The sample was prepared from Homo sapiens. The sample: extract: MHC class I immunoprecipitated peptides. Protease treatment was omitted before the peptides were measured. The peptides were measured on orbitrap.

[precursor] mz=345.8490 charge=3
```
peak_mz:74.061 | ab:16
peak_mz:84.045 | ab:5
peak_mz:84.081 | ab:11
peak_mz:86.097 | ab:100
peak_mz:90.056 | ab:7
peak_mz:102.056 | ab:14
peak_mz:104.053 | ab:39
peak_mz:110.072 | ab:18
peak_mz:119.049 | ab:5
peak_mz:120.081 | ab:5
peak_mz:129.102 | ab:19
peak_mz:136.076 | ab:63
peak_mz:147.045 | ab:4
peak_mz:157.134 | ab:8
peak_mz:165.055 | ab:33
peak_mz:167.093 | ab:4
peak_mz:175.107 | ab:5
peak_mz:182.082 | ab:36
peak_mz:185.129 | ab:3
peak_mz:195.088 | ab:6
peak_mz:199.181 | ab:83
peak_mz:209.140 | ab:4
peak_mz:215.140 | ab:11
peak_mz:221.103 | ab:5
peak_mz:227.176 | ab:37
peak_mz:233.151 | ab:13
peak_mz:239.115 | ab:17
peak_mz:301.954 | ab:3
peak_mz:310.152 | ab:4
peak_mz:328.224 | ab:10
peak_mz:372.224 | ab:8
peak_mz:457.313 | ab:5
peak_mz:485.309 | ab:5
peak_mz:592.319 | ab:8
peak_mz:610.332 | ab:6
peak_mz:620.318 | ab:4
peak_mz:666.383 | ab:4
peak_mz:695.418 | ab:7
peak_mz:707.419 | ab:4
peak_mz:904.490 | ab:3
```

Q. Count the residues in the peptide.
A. Number of residues: 9.

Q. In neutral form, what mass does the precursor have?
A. 1034.525 Da; that is (m/z − 1.00728) times 3.

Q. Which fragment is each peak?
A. imm T (74.06), imm K-NH3 (84.08), imm L/I (86.10), imm M (104.05), imm H (110.07), imm Y (136.08), internal AI-CO (157.13), y1 (182.08), internal AI (185.13), b4++ (221.10), internal TH (239.12), internal THA (310.15), internal ATKA (372.22), y6 (666.38), y8 (904.49)

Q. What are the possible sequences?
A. MTHATKAIY
Estimated confidence: 98%
Could also be: n/a

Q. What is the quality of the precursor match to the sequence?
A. From the calculated m/z, 345.8479, an error of +3.2 ppm follows.

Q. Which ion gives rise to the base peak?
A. The peak at m/z 86.097 is the ion imm L/I, which here means the immonium ion of leucine or isoleucine.